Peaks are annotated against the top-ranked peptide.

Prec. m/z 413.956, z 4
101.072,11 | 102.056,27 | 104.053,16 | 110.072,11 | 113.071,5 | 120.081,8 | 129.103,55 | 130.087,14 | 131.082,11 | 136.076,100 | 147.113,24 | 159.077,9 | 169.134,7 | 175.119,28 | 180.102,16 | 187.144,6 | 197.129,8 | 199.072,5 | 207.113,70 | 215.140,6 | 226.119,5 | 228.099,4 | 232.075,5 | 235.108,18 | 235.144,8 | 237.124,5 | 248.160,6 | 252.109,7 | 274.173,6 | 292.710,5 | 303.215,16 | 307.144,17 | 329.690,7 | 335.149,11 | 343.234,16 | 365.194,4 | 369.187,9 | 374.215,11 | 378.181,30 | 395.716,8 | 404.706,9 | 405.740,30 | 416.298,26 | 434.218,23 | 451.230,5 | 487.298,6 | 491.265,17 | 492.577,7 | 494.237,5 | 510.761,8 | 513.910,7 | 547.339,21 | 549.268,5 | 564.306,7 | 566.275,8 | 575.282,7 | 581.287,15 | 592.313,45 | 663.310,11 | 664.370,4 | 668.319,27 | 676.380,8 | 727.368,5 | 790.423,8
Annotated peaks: 175.119 [y1] | 102.056 [imm E] | 416.298 [y3] | 547.339 [y4] | 303.215 [y2] | 104.053 [imm M] | 676.380 [y5] | 395.716 [y6²⁺] | 510.761 [y8²⁺] | 790.423 [y6] | 566.275 [y9-H2O²⁺] | 197.129 [b2-CH4SO] | 329.690 [y5-H2O²⁺] | 513.910 [y12³⁺] | 575.282 [y9²⁺] | 274.173 [y4²⁺] | 451.230 [y7-H2O²⁺]
Peptide call: LM[Oxidation]DKETENEMLKR (0.99)
PTMs: oxidation on M2
Molecular formula: C67H117N19O25S2
Monoisotopic mass: 1651.7909 Da
Backbone bonds with an ion: 9 of 12
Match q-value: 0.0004
From protein: Major antigen-like (LOC116302485, A0A6P8ILG1)
Protein positions: 129-141
Measured neutral mass: 1651.795 Da
Residues whose order the peaks leave open: M2-K4, T6-E7
Likely also present: HNLEQQIQAR (3+, m/z 412.89): 252.109 [b2] | 365.194 [b3] | 374.215 [y3] | 487.298 [y4] | 494.237 [b4]

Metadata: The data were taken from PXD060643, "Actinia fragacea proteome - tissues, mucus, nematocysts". The origin of the sample is Actinia fragacea. Sample conditions: extract: SDT buffer protein extract, trypsin digest. Proteolysis: trypsin. Spectra were recorded on Q Exactive HF using HCD fragmentation.